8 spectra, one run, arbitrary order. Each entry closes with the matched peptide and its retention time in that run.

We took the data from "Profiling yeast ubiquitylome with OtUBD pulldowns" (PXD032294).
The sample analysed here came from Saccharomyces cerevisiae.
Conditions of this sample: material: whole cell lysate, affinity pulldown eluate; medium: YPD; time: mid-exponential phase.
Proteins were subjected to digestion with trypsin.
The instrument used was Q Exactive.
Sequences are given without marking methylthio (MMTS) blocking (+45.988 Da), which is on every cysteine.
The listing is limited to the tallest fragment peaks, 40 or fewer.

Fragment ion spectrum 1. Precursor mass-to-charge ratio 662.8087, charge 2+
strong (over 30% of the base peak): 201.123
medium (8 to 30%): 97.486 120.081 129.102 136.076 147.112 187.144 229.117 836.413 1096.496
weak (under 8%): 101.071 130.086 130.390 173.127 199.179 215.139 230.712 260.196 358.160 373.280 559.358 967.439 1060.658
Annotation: 201.123 = a2 | 229.117 = b2 | 147.112 = y1 | 1096.496 = y8 | 836.413 = y6 | 129.102 = y1-H2O | 260.196 = y2 | 358.160 = b3 | 559.358 = y4 | 101.071 = imm(Q) | 373.280 = y3 | 130.086 = y1-NH3
Candidates:
  DIEMCQWLLK (almost certain, 99%)
Eluted at 163.9 min

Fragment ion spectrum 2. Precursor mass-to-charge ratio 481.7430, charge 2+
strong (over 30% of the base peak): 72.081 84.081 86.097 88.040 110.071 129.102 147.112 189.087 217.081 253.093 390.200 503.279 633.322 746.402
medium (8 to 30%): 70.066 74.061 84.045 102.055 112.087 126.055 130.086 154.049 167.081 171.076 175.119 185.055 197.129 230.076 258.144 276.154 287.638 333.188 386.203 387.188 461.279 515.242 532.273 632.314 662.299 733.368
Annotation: 86.097 = imm(L/I) | 189.087 = a2 | 217.081 = b2 | 633.322 = y5 | 129.102 = y1-H2O | 84.081 = imm(K-NH3) | 746.402 = y6 | 147.112 = y1 | 84.045 = imm(E-H2O) | 102.055 = imm(E) | 258.144 = y2-H2O | 130.086 = y1-NH3 | 276.154 = y2 | 387.188 = y3-NH3 | 386.203 = y3-H2O | 515.242 = y4-NH3 | 74.061 = imm(T) | 532.273 = y4
Candidates:
  SEITQQEK (almost certain, 99%)
Eluted at 24.7 min

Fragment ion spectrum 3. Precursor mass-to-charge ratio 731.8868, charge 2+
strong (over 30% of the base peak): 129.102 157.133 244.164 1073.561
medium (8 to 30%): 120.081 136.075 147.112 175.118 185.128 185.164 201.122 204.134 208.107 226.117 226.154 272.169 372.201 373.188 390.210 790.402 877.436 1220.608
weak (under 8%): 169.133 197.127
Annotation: 129.102 = y1-H2O | 1073.561 = y10 | 244.164 = y2 | 390.210 = b3 | 790.402 = y7 | 147.112 = y1 | 372.201 = b3-H2O | 226.117 = b2-NH3 | 877.436 = y8 | 136.075 = imm(Y) | 120.081 = imm(F) | 373.188 = b3-NH3 | 226.154 = y2-H2O | 197.127 = int PV | 169.133 = int PV-CO
Candidates:
  KNFPVSPNYTAPK (almost certain, 99%)
Eluted at 65.1 min

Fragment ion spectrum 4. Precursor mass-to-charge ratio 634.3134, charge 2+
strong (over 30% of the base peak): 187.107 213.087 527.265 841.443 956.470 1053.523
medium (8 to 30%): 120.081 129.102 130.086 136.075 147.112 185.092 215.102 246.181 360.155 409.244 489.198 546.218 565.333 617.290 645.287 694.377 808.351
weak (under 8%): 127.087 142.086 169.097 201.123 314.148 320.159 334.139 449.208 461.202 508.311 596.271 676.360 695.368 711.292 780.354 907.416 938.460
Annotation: 187.107 = a2 | 956.470 = y8 | 213.087 = int PD | 841.443 = y7 | 1053.523 = y9 | 527.265 = y9^2 | 147.112 = y1 | 565.333 = y5 | 185.092 = int PD-CO | 409.244 = y3 | 694.377 = y6 | 360.155 = int PDF | 645.287 = int PDFEGV | 246.181 = y2 | 129.102 = y1-H2O | 130.086 = y1-NH3 | 215.102 = b2 | 136.075 = imm(Y) | 489.198 = int PDFE | 120.081 = imm(F) | 546.218 = int PDFEG | 320.159 = int GVY | 334.139 = int FEG | 508.311 = y4 | 676.360 = y6-H2O | 938.460 = y8-H2O
Candidates:
  DVPDFEGVYVK (almost certain, 99%)
Eluted at 108.4 min

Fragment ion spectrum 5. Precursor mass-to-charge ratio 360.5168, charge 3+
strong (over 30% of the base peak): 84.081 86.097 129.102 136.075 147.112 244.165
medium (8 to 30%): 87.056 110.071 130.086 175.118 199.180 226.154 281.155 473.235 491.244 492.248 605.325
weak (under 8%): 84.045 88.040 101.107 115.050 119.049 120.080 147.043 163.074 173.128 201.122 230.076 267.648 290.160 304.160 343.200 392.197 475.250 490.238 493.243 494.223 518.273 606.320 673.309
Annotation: 86.097 = imm(L/I) | 244.165 = y2 | 129.102 = y1-H2O | 84.081 = imm(K-NH3) | 136.075 = imm(Y) | 147.112 = y1 | 130.086 = y1-NH3 | 473.235 = y4 | 87.056 = imm(N) | 226.154 = y2-H2O | 88.040 = imm(D) | 173.128 = int SI-CO | 494.223 = b4 | 304.160 = b5^2 | 230.076 = int ND | 201.122 = int SI | 101.107 = imm(K)
Candidates:
  YKDSINDPK (almost certain, 99%)
Eluted at 31.2 min

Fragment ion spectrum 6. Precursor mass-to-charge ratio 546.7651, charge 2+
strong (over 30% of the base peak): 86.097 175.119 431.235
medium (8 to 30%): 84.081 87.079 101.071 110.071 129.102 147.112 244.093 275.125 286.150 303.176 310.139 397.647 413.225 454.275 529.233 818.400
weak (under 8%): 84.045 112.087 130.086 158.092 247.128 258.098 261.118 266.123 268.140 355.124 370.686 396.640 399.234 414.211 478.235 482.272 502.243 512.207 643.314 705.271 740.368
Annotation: 86.097 = imm(L/I) | 110.071 = imm(H) | 129.102 = y1-H2O | 84.081 = imm(K-NH3) | 101.071 = imm(Q) | 275.125 = b2 | 147.112 = y1 | 818.400 = y6 | 84.045 = imm(E-H2O) | 130.086 = y1-NH3 | 705.271 = b5 | 478.235 = y7^2 | 247.128 = a2
Candidates:
  HHWEDLQK (almost certain, 98%)
Eluted at 38.8 min

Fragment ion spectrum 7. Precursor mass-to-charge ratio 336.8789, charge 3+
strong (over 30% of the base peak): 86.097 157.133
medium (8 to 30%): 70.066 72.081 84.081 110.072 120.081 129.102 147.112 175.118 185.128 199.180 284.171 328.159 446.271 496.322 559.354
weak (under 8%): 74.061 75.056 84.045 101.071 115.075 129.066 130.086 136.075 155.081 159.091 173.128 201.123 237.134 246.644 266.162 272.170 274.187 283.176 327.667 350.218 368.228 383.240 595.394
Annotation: 86.097 = imm(L/I) | 157.133 = a2 | 72.081 = imm(V) | 84.081 = imm(K-NH3) | 496.322 = y4 | 284.171 = y2 | 129.102 = y1-H2O | 185.128 = b2 | 147.112 = y1 | 110.072 = imm(H) | 101.071 = int AG-CO | 595.394 = y5 | 383.240 = y3 | 130.086 = y1-NH3 | 266.162 = y2-H2O | 74.061 = y1^2 | 173.128 = int TV-CO | 350.218 = int LVH | 237.134 = int VH | 368.228 = y7-H2O^2 | 129.066 = int AG | 201.123 = int TV
Candidates:
  ALAGTVLVHK (almost certain, 99%)
Eluted at 57.9 min

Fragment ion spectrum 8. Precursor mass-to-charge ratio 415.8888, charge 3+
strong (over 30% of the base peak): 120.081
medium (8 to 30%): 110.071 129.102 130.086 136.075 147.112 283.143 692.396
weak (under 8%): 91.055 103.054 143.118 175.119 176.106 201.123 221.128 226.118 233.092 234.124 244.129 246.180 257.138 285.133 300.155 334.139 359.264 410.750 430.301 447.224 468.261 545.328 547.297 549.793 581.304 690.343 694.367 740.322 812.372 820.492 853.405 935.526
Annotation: 120.081 = imm(F) | 136.075 = imm(Y) | 129.102 = y1-H2O | 147.112 = y1 | 130.086 = y1-NH3 | 692.396 = y6 | 283.143 = a2 | 246.180 = y2 | 430.301 = y4 | 545.328 = y5 | 334.139 = int FDA | 244.129 = int DK | 410.750 = y7^2 | 300.155 = int DAL | 549.793 = y9^2 | 447.224 = int FDAL | 468.261 = y8^2 | 820.492 = y7 | 359.264 = y3
Candidates:
  FYDKFDALVK (almost certain, 99%)
Eluted at 99.3 min